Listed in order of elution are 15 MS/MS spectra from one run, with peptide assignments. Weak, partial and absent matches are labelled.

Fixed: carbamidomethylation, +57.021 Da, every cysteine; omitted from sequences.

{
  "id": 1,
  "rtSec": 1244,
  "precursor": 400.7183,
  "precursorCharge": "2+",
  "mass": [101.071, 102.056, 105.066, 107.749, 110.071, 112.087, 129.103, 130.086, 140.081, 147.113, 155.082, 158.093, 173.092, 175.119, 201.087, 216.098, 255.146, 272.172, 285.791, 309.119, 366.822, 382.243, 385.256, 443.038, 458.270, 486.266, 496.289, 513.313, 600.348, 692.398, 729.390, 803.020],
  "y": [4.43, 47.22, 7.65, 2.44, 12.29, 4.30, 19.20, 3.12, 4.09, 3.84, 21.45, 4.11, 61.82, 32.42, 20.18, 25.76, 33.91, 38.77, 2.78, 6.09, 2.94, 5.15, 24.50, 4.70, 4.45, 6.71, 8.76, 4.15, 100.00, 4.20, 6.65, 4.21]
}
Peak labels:
y1 +R 175.119
y2 +P 272.172
y3 +L 385.256
y4 +Q 513.313
y5 +S 600.348
y6 +E 729.390
b2 +AE 201.087
y1-NH3 158.093
y2-NH3 255.146
y4-NH3 496.289
a2 173.092
internal SQ 216.098
immonium Q 101.071
immonium E 102.056
immonium R-NH3 112.087
Suggested sequence: AESQLPR
Probability: 99%
Monoisotopic mass: 799.4188 Da
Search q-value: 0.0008
Order not shown by the fragments: none

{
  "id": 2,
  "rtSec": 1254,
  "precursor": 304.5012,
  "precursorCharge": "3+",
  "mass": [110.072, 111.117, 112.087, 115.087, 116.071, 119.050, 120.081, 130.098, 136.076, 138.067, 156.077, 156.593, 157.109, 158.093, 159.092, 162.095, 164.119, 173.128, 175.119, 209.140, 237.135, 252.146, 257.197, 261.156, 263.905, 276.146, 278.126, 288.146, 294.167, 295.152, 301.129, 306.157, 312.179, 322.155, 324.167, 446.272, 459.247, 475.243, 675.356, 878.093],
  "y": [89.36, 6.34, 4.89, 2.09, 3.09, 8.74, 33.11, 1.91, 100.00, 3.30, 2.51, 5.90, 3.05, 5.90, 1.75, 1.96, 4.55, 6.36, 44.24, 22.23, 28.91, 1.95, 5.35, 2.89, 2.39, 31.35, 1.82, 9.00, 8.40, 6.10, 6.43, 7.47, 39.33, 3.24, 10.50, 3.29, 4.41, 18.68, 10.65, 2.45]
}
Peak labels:
y1 +R 175.119
y2 +H 312.179
y2++ 156.593
y3 +Y 475.243
y5 +SL 675.356
b2 +HV 237.135
b3 +S 324.167
y1-H2O 157.109
y1-NH3 158.093
y2-H2O 294.167
y2-NH3 295.152
b3-H2O 306.157
a2 209.140
internal YH 301.129
immonium H 110.072
immonium R-NH3 112.087
immonium Y 136.076
Suggested sequence: HVSLYHR
Probability: 99%
Monoisotopic mass: 910.4773 Da
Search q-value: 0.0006
Order not shown by the fragments: H1-V2

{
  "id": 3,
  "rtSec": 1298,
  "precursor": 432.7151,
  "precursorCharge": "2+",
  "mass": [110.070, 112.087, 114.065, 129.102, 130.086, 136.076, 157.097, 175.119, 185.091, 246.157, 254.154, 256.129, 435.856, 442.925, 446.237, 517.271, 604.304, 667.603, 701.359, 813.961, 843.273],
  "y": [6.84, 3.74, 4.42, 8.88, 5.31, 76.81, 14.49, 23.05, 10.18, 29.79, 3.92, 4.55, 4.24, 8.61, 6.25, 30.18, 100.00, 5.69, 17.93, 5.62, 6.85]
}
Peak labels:
y1 +R 175.119
y2 +A 246.157
y4 +AE 446.237
y5 +A 517.271
y6 +S 604.304
y7 +P 701.359
internal PS-CO 157.097
internal PS 185.091
internal PSA 256.129
immonium R-NH3 112.087
immonium Y 136.076
Suggested sequence: YPSAAEAR
Probability: 99%
Monoisotopic mass: 863.4137 Da
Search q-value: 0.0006
Order not shown by the fragments: A5-E6

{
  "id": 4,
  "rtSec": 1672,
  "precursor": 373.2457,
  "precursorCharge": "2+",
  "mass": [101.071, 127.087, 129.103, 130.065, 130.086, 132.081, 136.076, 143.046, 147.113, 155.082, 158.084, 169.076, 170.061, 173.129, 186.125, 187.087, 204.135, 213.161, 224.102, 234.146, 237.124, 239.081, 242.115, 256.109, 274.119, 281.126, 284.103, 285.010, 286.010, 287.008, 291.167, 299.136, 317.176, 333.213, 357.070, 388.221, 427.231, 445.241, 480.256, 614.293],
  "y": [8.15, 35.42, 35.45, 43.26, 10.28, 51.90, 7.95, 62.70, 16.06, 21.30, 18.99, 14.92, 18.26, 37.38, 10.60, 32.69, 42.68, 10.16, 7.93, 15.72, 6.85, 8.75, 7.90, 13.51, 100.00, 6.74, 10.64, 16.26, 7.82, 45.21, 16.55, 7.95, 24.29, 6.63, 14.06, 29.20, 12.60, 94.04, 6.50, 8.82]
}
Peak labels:
y1 +K 147.113
y2 +S 234.146
y3 +V 333.213
y1-H2O 129.103
y1-NH3 130.086
a2 173.129
Suggested sequence: TVVLVSK
Probability: 90%
Monoisotopic mass: 744.4745 Da
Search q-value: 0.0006
Order not shown by the fragments: T1-L4

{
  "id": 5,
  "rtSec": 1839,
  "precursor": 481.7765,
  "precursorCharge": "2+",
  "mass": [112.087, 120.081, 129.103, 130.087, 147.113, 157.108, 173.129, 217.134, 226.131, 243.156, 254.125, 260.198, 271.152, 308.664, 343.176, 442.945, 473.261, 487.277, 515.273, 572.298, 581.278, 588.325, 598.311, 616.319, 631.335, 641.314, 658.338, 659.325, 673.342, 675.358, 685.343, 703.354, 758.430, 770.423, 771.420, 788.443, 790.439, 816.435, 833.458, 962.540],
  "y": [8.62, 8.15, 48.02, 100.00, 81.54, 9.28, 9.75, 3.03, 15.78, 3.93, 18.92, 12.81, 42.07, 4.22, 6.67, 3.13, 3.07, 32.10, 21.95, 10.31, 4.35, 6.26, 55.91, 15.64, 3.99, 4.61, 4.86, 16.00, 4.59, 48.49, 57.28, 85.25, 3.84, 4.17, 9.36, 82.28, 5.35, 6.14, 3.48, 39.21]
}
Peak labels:
y1 +K 147.113
y2 +I 260.198
b2 +RN 271.152
b4 +PF 515.273
b5 +T 616.319
b5++ 308.664
b6 +S 703.354
b7 +I 816.435
y1-H2O 129.103
y1-NH3 130.087
b2-NH3 254.125
b5-H2O 598.311
b6-H2O 685.343
b6-H2O++ 343.176
a2 243.156
a4 487.277
a5 588.325
a6 675.358
a7 788.443
precursor-NH3++ 473.261
precursor 962.540
immonium R-NH3 112.087
immonium F 120.081
Suggested sequence: RNPFTSIK
Probability: 99%
Monoisotopic mass: 961.5345 Da
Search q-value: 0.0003
Order not shown by the fragments: R1-N2, P3-F4

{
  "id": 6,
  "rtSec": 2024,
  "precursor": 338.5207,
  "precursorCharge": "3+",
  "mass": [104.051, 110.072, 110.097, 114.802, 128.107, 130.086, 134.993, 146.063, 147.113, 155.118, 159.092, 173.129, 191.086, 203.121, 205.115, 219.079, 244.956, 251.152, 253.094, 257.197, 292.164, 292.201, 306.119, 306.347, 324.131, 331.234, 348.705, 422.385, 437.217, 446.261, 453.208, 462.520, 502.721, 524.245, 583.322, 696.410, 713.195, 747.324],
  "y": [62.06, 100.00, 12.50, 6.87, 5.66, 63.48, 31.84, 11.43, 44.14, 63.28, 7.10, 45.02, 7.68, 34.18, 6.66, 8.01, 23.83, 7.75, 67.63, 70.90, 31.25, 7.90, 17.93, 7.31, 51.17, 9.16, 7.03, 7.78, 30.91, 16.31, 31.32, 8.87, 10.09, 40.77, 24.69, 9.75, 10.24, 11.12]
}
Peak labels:
y1 +K 147.113
y3 +AI 331.234
y4 +D 446.261
y5 +H 583.322
y5++ 292.164
y6 +L 696.410
y6++ 348.705
y1-NH3 130.086
a2 203.121
internal HDA 324.131
internal LHDA 437.217
internal SLHD 453.208
immonium M 104.051
immonium H 110.072
Suggested sequence: VMSLHDAIK
Probability: 99%
Monoisotopic mass: 1012.5376 Da
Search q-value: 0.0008
Order not shown by the fragments: V1-S3, A7-I8

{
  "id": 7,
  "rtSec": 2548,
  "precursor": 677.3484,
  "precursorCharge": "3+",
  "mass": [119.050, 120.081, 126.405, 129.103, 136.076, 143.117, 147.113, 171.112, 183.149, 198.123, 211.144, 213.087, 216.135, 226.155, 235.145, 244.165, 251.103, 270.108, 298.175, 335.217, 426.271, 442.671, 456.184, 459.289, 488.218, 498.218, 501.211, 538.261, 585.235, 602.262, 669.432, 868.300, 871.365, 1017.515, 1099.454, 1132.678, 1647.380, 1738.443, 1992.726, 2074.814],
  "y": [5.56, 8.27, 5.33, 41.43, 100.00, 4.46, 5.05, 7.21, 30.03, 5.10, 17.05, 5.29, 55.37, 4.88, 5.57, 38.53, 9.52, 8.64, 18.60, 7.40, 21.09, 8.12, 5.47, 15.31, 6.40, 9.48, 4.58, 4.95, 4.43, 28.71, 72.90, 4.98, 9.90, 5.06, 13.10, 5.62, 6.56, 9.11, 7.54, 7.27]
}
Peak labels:
y1 +K 147.113
y2 +P 244.165
y4 +SK 459.289
y6 +PI 669.432
y6++ 335.217
b5 488.218
b6 +N 602.262
b9 +PDG 871.365
b11 +ID 1099.454
y1-H2O 129.103
y2-H2O 226.155
b6-CH4SO 538.261
b6-NH3 585.235
a2 171.112
internal PI-CO 183.149
internal SK-H2O 198.123
internal PI 211.144
internal PD 213.087
internal SK 216.135
internal PDG 270.108
internal PIS 298.175
internal PISK 426.271
internal PDGID 498.218
internal PAM(ox)AN 501.211
immonium Y 136.076
Suggested sequence: TPAM(ox)ANPDGIDYVPISKPK
Probability: 90%
Monoisotopic mass: 2029.0190 Da
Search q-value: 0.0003
Order not shown by the fragments: T1-A5, P7-G9, I10-D11, Y12-V13, P14-I15, S16-K17

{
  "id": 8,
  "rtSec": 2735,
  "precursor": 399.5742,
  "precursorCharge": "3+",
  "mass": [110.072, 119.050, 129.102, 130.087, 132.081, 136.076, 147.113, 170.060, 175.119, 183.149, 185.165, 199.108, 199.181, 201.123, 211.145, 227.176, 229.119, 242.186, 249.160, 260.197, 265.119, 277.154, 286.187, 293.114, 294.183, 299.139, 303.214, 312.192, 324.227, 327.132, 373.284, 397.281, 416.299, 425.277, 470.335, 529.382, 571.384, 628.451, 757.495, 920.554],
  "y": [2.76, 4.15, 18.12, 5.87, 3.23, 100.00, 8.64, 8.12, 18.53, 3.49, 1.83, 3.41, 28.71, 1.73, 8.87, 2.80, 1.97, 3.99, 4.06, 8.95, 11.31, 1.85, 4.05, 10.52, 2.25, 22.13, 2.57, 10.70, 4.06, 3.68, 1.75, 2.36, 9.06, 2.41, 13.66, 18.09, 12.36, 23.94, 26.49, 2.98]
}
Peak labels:
y1 +R 175.119
y2 +K 303.214
y3 +L 416.299
y4 +I 529.382
y5 +V 628.451
y6 +E 757.495
y7 +Y 920.554
b2 +IY 277.154
y2-NH3 286.187
a2 249.160
internal IL-CO 199.181
internal EV-CO 201.123
internal IL 227.176
internal EV 229.119
internal LK 242.186
internal YE-CO 265.119
internal YE 293.114
internal YY-CO 299.139
internal YY 327.132
immonium Y 136.076
Suggested sequence: IYYEVILKR
Probability: 99%
Monoisotopic mass: 1195.6965 Da
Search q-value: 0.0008
Order not shown by the fragments: I1-Y2

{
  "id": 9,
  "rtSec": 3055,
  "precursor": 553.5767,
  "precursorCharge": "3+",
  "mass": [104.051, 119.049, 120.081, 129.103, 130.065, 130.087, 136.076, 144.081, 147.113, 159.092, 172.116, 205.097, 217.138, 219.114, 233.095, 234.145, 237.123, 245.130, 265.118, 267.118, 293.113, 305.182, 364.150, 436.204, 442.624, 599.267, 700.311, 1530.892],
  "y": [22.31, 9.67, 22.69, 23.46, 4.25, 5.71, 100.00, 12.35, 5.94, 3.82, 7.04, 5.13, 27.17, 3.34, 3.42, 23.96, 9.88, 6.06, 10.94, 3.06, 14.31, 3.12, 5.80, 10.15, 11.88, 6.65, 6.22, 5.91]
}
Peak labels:
y1 +K 147.113
y2 +S 234.145
y4 +SD 436.204
y5 +Y 599.267
y6 +T 700.311
b2 +MI 245.130
y1-H2O 129.103
y1-NH3 130.087
a2 217.138
internal MT 233.095
internal TY-CO 237.123
internal TY 265.118
internal YE 293.113
internal YEA 364.150
immonium M 104.051
immonium Y 136.076
Suggested sequence: MIYEAYGMTYSDSK
Probability: 90%
Monoisotopic mass: 1657.7004 Da
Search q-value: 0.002
Order not shown by the fragments: M1-I2, Y3-M8, S11-D12

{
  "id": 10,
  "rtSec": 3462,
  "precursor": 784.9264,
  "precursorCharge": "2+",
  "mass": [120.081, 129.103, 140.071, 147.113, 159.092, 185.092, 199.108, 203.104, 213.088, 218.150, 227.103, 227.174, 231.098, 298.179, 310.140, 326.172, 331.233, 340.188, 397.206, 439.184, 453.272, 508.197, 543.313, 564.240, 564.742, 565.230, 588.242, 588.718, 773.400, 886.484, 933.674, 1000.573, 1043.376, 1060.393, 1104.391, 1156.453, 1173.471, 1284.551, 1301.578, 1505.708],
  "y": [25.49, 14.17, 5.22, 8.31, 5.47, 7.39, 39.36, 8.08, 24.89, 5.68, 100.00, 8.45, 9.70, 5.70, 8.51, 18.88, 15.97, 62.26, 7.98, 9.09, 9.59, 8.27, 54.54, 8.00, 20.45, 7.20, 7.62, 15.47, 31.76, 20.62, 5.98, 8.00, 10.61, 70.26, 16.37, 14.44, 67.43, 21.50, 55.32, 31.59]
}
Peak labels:
y1 +K 147.113
y2 +A 218.150
y3 +I 331.233
y5 +PD 543.313
y7 +TE 773.400
y8 +I 886.484
b2 +ET 231.098
y1-H2O 129.103
b2-H2O 213.088
b3-H2O 310.140
b4-H2O 439.184
a2 203.104
internal PDI 326.172
internal PEL 340.188
internal PDIA 397.206
internal PELI 453.272
Suggested sequence: ETPELIITEPDIAK
Probability: 99%
Monoisotopic mass: 1567.8345 Da
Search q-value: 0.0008
Order not shown by the fragments: E1-T2, P3-I6, T8-E9, P10-D11

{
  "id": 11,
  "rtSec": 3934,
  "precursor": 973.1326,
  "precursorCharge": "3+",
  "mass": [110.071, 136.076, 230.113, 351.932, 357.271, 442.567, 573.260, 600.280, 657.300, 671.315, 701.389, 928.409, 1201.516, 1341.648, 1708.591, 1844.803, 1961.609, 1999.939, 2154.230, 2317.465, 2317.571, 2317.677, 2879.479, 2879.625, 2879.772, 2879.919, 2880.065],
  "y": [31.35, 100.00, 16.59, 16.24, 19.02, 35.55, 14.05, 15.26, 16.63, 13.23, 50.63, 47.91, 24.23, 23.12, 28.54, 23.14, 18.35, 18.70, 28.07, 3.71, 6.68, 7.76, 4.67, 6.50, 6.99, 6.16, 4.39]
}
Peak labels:
y5 600.280
y6 +G 657.300
y9 +GDV 928.409
y11 +CI 1201.516
b6 573.260
b14 1341.648
b14++ 671.315
y19-H2O 1999.939
a3 230.113
immonium H 110.071
immonium Y 136.076
Suggested sequence: ADASIDRNGDGVLGYVLCIGDVGHNDSK
Probability: 60%

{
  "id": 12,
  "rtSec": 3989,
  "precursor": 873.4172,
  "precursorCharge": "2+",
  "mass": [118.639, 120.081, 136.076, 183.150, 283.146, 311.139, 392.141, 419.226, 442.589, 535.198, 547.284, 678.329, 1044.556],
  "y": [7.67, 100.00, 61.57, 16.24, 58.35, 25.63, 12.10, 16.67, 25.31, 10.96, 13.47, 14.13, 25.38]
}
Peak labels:
y4 419.226
y5 +Q 547.284
y6 +M 678.329
y10 1044.556
b2 +FY 311.139
a2 283.146
immonium F 120.081
immonium Y 136.076
Suggested sequence: FYEFDPIGVMQTNGK
Probability: 90%
Monoisotopic mass: 1744.8131 Da
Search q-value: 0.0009
Order not shown by the fragments: F1-Y2, E3-D5, P6-V9, T12-K15

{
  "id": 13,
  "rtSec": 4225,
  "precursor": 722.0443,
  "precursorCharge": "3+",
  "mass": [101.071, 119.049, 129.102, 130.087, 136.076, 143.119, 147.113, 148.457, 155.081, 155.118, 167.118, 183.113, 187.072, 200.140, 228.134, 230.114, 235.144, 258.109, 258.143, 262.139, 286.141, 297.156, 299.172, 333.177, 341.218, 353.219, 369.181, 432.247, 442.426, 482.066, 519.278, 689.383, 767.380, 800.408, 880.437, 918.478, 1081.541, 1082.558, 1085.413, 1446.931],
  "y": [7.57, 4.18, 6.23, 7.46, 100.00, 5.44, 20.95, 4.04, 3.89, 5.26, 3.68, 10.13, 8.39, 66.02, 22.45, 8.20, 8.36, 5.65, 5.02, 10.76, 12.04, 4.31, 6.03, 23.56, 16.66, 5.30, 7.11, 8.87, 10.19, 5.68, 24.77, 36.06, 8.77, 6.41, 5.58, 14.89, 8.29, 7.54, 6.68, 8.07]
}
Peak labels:
y1 +K 147.113
y2 +D 262.139
y3 +A 333.177
y4 +V 432.247
y5 +S 519.278
y7 +GI 689.383
y9 +TQ 918.478
y10 +Y 1081.541
b2 +NL 228.134
b3 +L 341.218
y1-H2O 129.102
y1-NH3 130.087
y8-NH3 800.408
b8-NH3 767.380
a2 200.140
precursor++ 1082.558
internal GE 187.072
internal TQ 230.114
internal GEA 258.109
internal GIS 258.143
internal LDG 286.141
internal QGI 299.172
immonium Q 101.071
immonium Y 136.076
Suggested sequence: NLLDGLTGEAVYTQGISVADK
Probability: 99%
Monoisotopic mass: 2163.1059 Da
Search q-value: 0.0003
Order not shown by the fragments: N1-L2, D4-V11, T13-Q14, G15-I16

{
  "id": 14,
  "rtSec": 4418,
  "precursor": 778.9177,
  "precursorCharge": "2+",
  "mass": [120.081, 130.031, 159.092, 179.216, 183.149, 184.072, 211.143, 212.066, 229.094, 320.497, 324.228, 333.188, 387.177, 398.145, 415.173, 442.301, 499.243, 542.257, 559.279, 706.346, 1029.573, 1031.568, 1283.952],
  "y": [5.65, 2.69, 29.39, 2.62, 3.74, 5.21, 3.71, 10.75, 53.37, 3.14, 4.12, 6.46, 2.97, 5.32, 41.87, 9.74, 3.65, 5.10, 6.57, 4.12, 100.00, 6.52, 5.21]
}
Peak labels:
y3 +GTR 333.188
y5 +PE 559.279
y6 +F 706.346
y9 +PIL 1029.573
b2 +NN 229.094
b3 +W 415.173
y5-NH3 542.257
b2-NH3 212.066
b3-NH3 398.145
a3 387.177
internal IP-CO 183.149
internal IP 211.143
internal IPI 324.228
immonium F 120.081
immonium W 159.092
Suggested sequence: NNWIPILFPEGTR
Probability: 99%
Monoisotopic mass: 1555.8147 Da
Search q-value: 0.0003
Order not shown by the fragments: P5-L7, P9-E10, G11-R13

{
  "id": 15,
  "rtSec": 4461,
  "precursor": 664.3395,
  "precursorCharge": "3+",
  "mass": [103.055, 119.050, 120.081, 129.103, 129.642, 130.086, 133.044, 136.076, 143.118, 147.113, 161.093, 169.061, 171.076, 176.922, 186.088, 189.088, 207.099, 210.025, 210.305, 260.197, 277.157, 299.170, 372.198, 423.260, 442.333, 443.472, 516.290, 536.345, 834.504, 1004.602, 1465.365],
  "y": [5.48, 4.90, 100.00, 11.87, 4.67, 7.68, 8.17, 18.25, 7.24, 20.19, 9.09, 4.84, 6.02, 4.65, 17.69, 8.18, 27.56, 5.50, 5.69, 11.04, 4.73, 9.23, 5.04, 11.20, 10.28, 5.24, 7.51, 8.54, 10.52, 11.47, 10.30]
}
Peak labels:
y1 +K 147.113
y2 +L 260.197
y3 +Y 423.260
y4 +L 536.345
y7 +GQI 834.504
b2 +TS 189.088
y1-H2O 129.103
y1-NH3 130.086
b2-H2O 171.076
a2 161.093
internal GQ 186.088
internal LY 277.157
internal LGQ 299.170
immonium F 120.081
immonium C(cam) 133.044
immonium Y 136.076
Suggested sequence: TSTASTCFMGLGQILYLK
Probability: 90%
Monoisotopic mass: 1989.9904 Da
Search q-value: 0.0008
Order not shown by the fragments: T1-S2, T3-L11, G12-I14

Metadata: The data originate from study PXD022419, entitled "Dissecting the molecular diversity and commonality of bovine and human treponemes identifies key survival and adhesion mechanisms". Sample conditions: material: cell pellet. Enzyme used for proteolysis: trypsin. Tandem mass spectra were obtained on Q Exactive.